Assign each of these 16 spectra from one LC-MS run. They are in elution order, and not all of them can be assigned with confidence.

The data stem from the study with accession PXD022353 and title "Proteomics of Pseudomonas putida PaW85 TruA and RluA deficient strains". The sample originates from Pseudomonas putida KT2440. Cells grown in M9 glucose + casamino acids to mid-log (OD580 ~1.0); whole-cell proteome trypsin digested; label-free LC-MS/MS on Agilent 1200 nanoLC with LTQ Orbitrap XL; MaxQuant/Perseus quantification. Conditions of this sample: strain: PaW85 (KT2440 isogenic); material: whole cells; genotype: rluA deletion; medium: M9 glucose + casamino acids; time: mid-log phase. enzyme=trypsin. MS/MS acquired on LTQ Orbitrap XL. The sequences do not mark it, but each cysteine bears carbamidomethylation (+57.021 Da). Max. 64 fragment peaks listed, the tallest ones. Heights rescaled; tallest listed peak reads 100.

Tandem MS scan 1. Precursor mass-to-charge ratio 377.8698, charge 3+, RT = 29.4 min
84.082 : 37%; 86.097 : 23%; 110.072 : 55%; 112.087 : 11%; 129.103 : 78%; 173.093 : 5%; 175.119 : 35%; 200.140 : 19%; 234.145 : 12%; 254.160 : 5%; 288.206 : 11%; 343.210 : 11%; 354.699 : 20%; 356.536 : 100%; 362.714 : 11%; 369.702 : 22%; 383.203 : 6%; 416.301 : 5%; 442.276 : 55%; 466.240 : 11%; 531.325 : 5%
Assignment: RPEM[+15.9949]ADKLR
Assignment confidence: 99%
PTMs: oxidation on M4
Cleavages seen: 6 of 8
Protein match: Aspartate--tRNA(Asp/Asn) ligase (aspS, Q88NJ4)
Organism: Pseudomonas putida
Fragment assignments: precursor-CH4SO+++ = 356.536, immonium K-NH3 = 84.082, y1 = 175.119, immonium L/I = 86.097, y3-NH3++ = 200.140, b4-CH4SO = 466.240, y2 = 288.206, immonium R-NH3 = 112.087, b3 = 383.203, y3 = 416.301, b2 = 254.160, y4 = 531.325

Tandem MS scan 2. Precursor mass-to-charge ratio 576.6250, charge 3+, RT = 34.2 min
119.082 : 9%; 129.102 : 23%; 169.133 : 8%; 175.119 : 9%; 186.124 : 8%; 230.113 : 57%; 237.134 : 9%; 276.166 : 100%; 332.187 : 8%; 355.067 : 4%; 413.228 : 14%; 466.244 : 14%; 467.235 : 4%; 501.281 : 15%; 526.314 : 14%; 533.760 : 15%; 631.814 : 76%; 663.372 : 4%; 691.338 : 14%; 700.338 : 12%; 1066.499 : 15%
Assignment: TQVHPVSSNDHIHTR
Assignment confidence: 99%
PTMs: none
Cleavages seen: 9 of 14
Protein match: Deoxyguanosinetriphosphate triphosphohydrolase-like protein (dgt, Q88L33)
Organism: Pseudomonas putida
Fragment assignments: y2 = 276.166, y11++ = 631.814, b2 = 230.113, y9 = 1066.499, y9++ = 533.760, b4 = 466.244, y3 = 413.228, y12-H2O++ = 691.338, y4 = 526.314, y12++ = 700.338, VH internal = 237.134, y1 = 175.119, y5++ = 332.187, y12+++ = 467.235, y5 = 663.372

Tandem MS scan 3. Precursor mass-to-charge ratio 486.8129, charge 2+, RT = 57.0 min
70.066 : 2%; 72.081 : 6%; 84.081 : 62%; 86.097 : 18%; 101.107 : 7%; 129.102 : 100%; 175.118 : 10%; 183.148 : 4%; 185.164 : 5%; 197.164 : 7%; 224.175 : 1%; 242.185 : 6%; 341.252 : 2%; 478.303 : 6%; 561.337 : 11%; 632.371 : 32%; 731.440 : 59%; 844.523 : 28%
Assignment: KLVATTLAR
Assignment confidence: 99%
PTMs: none
Cleavages seen: 5 of 8
Protein match: Uncharacterized protein (PP_2532, Q88JW5)
Organism: Pseudomonas putida
Fragment assignments: immonium K-NH3 = 84.081, y7 = 731.440, y6 = 632.371, y8 = 844.523, immonium L/I = 86.097, y5 = 561.337, y1 = 175.118, a1 = 101.107, immonium V = 72.081, b2 = 242.185, precursor-NH3++ = 478.303, b3 = 341.252, b2-H2O = 224.175

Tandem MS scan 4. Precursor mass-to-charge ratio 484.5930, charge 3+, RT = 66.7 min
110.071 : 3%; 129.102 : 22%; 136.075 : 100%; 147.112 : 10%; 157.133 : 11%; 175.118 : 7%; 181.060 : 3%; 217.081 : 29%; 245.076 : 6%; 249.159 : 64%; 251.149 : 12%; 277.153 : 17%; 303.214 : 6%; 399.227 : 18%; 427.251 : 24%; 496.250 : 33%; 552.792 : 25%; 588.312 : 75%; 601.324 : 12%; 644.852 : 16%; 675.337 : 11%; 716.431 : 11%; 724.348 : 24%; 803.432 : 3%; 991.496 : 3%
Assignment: YLALGMKNEEKR
Assignment confidence: 85%
Next best: YIALGMKNEEKR (10%)
PTMs: none
Cleavages seen: 8 of 11
Protein match: DUF1329 domain-containing protein (PP_0766, Q88PT2)
Organism: Pseudomonas putida
Fragment assignments (first sequence): immonium Y = 136.075, y10++ = 588.312, a2 = 249.159, y8++ = 496.250, y9++ = 552.792, b2 = 277.153, y11++ = 644.852, y5 = 675.337, y1 = 175.118, y2 = 303.214, y8 = 991.496, y6 = 803.432

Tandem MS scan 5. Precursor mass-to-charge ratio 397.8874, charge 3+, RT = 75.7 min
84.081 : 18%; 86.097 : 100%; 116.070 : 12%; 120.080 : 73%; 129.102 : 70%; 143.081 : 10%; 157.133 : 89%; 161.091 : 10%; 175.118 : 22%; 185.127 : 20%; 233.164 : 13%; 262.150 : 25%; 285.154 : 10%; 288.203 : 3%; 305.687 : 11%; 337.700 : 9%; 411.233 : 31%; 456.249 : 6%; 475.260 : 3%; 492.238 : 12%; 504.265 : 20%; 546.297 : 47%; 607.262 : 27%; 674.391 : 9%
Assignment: ALADFKANSVR
Assignment confidence: 99%
PTMs: none
Cleavages seen: 6 of 10
Protein match: ATP-dependent RNA helicase RhlE (rhlE, Q88D48)
Organism: Pseudomonas putida
Fragment assignments: immonium L/I = 86.097, a2 = 157.133, immonium F = 120.080, y5 = 546.297, y7++ = 411.233, y1 = 175.118, y9++ = 504.265, b2 = 185.127, immonium K-NH3 = 84.081, y6 = 674.391, y6++ = 337.700, y4 = 475.260

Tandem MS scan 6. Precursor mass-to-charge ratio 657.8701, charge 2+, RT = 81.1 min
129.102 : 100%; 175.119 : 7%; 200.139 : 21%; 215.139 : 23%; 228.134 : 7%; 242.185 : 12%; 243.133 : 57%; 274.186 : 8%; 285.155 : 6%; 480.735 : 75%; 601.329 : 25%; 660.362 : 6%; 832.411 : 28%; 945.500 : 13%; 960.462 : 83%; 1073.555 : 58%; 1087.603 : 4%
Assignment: LKGALGDSVAEVR
Assignment confidence: 99%
PTMs: none
Cleavages seen: 7 of 12
Protein match: Chaperone protein HtpG (htpG, Q88FB9)
Organism: Pseudomonas putida
Fragment assignments: y11 = 1073.555, y8 = 832.411, y12++ = 601.329, y9 = 945.500, b2 = 242.185, y2 = 274.186, y1 = 175.119, y6 = 660.362

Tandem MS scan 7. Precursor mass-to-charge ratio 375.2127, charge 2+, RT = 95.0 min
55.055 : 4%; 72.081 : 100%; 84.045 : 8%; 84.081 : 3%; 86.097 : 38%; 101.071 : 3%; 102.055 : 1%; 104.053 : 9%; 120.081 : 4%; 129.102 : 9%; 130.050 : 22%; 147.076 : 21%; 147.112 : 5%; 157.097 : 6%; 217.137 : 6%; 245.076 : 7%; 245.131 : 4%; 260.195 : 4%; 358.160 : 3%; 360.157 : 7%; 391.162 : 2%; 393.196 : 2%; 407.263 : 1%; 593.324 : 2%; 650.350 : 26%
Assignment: VGADFLK
Assignment confidence: 99%
PTMs: none
Cleavages seen: 5 of 6
Protein match: Aminotransferase (amaC, Q88GX7)
Organism: Pseudomonas putida
Fragment assignments: immonium V = 72.081, immonium L/I = 86.097, y6 = 650.350, a2 = 129.102, b2 = 157.097, y1 = 147.112, immonium F = 120.081, y2 = 260.195, immonium K-NH3 = 84.081, GADF internal = 391.162, y5 = 593.324, y3 = 407.263

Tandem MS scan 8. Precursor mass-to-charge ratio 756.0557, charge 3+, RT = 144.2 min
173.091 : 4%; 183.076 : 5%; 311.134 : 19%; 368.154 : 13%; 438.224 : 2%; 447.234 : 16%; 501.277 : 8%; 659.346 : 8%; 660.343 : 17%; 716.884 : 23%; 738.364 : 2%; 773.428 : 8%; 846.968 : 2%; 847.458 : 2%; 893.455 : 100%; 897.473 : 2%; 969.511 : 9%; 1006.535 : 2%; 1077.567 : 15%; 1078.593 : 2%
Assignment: EAQGSTFLGQGIAIPHGTPQTR
Assignment confidence: 90%
PTMs: none
Cleavages seen: 10 of 21
Protein match: phosphoenolpyruvate--protein phosphotransferase (fruB, Q88PQ5)
Organism: Pseudomonas putida
Fragment assignments: y8 = 893.455, y14++ = 716.884, b3-H2O = 311.134, y8++ = 447.234, y10 = 1077.567, b4-H2O = 368.154, y19++ = 969.511, y15++ = 773.428, y6 = 659.346, y4 = 501.277, b2-H2O = 183.076, a2 = 173.091, y9 = 1006.535, y17++ = 897.473, y16++ = 846.968, y8-H2O++ = 438.224

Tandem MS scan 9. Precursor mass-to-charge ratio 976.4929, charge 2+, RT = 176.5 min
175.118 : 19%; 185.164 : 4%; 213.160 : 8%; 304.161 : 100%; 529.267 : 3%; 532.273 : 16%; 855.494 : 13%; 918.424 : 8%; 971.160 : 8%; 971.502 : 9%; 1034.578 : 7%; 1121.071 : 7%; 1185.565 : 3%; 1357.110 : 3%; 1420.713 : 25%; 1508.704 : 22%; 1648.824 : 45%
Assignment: IRLPYYLDEAADIDER
Assignment confidence: 90%
PTMs: none
Cleavages seen: 4 of 15
Protein match: Chromosome partitioning protein ParA (PP_0693, Q88Q05)
Organism: Pseudomonas putida
Fragment assignments: y2 = 304.161, b14 = 1648.824, b12 = 1420.713, y1 = 175.118, y4 = 532.273, y8 = 918.424, b8 = 1034.578

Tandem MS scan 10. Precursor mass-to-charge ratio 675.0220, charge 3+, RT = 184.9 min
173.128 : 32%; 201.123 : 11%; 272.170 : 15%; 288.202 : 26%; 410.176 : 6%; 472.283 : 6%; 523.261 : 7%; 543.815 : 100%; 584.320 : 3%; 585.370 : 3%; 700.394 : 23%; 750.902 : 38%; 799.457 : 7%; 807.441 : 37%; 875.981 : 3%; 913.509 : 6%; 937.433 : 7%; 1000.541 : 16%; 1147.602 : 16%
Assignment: GNTHLALDDIRESIAELR
Assignment confidence: 90%
PTMs: none
Cleavages seen: 5 of 17
Protein match: Oligoribonuclease (orn, Q88DC5)
Organism: Pseudomonas putida
Fragment assignments: y9++ = 543.815, y13++ = 750.902, y14++ = 807.441, SI-CO internal = 173.128, y2 = 288.202, SI internal = 201.123, b9 = 937.433, b5 = 523.261, b4 = 410.176, y15+++ = 584.320, y15++ = 875.981

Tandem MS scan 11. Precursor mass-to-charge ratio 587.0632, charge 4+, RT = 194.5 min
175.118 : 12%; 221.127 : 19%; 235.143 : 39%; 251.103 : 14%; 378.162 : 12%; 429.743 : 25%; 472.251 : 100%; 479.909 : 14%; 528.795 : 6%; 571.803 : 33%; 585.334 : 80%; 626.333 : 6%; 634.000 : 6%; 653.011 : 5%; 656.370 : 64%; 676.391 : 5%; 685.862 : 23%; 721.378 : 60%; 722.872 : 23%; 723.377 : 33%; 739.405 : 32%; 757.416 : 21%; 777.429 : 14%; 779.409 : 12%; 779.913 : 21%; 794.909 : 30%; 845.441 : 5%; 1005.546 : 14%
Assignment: TRVDIATFAVEHDLTDSLTIK
Assignment confidence: 99%
PTMs: none
Cleavages seen: 10 of 20
Protein match: Outer membrane ferric siderophore receptor (PP_0861, Q88PI9)
Organism: Pseudomonas putida
Fragment assignments: b4 = 472.251, b5 = 585.334, b6 = 656.370, y13++ = 721.378, y10++ = 571.803, b7-H2O = 739.405, y14++ = 794.909, y12++ = 685.862, b7 = 757.416, y7 = 777.429, y9 = 1005.546, b10-H2O++ = 528.795, y6 = 676.391, y15++ = 845.441

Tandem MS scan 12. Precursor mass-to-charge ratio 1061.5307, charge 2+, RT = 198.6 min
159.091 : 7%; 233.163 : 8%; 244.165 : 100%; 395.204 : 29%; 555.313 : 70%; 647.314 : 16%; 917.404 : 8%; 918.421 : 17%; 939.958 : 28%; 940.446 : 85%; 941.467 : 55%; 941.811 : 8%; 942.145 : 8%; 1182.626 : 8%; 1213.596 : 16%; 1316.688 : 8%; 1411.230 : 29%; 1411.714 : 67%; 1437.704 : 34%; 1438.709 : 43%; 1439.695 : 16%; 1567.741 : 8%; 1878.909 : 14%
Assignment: SMVEWHGIPFFHVPVDPK
Assignment confidence: 60%
Fragment assignments: y2 = 244.165, b8 = 940.446, y5 = 555.313, b16++ = 939.958, b16 = 1878.909, y10 = 1182.626, b13 = 1567.741, immonium W = 159.091

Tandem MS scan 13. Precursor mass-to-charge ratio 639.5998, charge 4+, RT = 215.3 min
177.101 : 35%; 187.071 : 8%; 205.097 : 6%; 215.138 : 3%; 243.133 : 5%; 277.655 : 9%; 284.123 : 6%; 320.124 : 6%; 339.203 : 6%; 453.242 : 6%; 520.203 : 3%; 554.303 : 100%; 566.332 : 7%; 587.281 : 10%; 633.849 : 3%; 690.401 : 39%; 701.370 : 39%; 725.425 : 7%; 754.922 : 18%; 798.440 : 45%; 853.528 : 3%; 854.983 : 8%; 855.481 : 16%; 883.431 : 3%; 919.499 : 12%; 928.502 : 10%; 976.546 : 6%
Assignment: GFDATIIELSEGEVAGIKGATVHIK
Assignment confidence: 90%
PTMs: none
Cleavages seen: 9 of 24
Protein match: Peptide chain release factor 2 (prfB, A0A140FW22)
Organism: Pseudomonas putida
Fragment assignments: y16++ = 798.440, y14++ = 690.401, a2 = 177.101, y15++ = 754.922, y17++ M+1 = 855.481, y18++ = 919.499, b6-H2O = 587.281, y17++ = 854.983, DA internal = 187.071, y7 = 725.425, b3 = 320.124, b2 = 205.097, IE internal = 243.133, TI internal = 215.138, y8 = 853.528

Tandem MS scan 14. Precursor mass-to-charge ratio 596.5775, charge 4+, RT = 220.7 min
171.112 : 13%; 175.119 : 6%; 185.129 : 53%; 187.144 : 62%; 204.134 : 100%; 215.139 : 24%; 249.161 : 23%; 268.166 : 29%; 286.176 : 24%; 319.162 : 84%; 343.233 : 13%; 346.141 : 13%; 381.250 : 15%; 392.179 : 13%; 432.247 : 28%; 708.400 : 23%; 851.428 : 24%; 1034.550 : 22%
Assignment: ALTILGLSGALSHDPSAALYIDGK
Assignment confidence: 90%
PTMs: none
Cleavages seen: 8 of 23
Protein match: Carbamoyltransferase (PP_4944, Q88D83)
Organism: Pseudomonas putida
Fragment assignments: y2 = 204.134, y3 = 319.162, LT-CO internal = 187.144, b2 = 185.129, b3-H2O = 268.166, y4 = 432.247, y17++ = 851.428, LT internal = 215.139, b3 = 286.176, y6 = 708.400, y10 = 1034.550, b4-H2O = 381.250, LG internal = 171.112

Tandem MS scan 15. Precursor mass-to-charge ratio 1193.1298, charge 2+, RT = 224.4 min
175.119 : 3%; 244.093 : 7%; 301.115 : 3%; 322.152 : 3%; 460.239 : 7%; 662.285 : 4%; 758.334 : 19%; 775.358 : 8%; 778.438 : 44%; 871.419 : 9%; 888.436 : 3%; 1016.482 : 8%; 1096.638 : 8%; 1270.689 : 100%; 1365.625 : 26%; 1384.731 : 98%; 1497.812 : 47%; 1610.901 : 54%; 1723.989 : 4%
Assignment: NEGVDFILINPAAFTHTSVALR
Assignment confidence: 90%
PTMs: none
Cleavages seen: 8 of 21
Protein match: 3-dehydroquinate dehydratase 1 (aroQ1, Q88QD4)
Organism: Pseudomonas putida
Fragment assignments: y12 = 1270.689, y13 = 1384.731, y15 = 1610.901, y14 = 1497.812, b7-NH3 = 758.334, b8-NH3 = 871.419, b7 = 775.358, b2 = 244.093, y16 = 1723.989, b6 = 662.285, b8 = 888.436, b3 = 301.115, y1 = 175.119

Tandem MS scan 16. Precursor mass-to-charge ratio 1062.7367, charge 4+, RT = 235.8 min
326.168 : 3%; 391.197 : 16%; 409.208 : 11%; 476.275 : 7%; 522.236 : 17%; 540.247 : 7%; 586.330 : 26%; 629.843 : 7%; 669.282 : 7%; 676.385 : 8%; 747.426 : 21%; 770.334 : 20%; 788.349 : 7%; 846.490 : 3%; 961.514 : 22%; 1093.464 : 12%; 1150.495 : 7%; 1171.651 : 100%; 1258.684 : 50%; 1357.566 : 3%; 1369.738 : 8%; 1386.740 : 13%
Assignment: EPISMETPIGDDEDSHLGDFIEDSTMQSPIDVATVESLK
Assignment confidence: 90%
PTMs: none
Cleavages seen: 10 of 38
Protein match: RNA polymerase sigma factor RpoD (rpoD, Q88QU7)
Organism: Pseudomonas putida
Fragment assignments: y11 = 1171.651, y12 = 1258.684, y11++ = 586.330, y9 = 961.514, y7 = 747.426, b7-H2O = 770.334, y13 = 1386.740, b20++ = 1093.464, b4-H2O = 409.208, y6 = 676.385, y4 = 476.275, b7 = 788.349, y12++ = 629.843, b6-H2O = 669.282, b5-H2O = 540.247, y8 = 846.490, PID internal = 326.168